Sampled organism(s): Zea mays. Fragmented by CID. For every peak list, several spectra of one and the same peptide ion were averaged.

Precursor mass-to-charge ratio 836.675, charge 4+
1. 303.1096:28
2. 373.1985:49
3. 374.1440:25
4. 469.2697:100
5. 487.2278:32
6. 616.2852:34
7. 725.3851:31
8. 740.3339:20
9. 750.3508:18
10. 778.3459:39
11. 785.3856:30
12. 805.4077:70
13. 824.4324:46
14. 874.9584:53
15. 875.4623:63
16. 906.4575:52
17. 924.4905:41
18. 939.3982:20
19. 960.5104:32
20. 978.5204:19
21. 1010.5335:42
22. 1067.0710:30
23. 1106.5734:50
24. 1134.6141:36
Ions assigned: y9 978.5204, y11 1134.6141, y16++ 824.4324, y17++ 874.9584, y18++ 924.4905, y20++ 1010.5335, y21++ 1067.0710, b3 303.1096, b4 374.1440, b5 487.2278, b8 778.3459, y9-H2O 960.5104, a8 750.3508, int. TAVT 373.1985, y17++ isotope 875.4623
Proposed peptide: AC(+57.02)AALGAYC(+57.02)SSVITAVTAQNTVGVQGIHAVPEK
Certainty: 90%
Formula: C143H235N41O47S2; Calculated monoisotopic mass: 3342.6700 Da; Order not fixed by the main ion series: A1-A3, G6-Y8, C9-V12, T14-A15, A18-V22, G23-V24, Q25-K33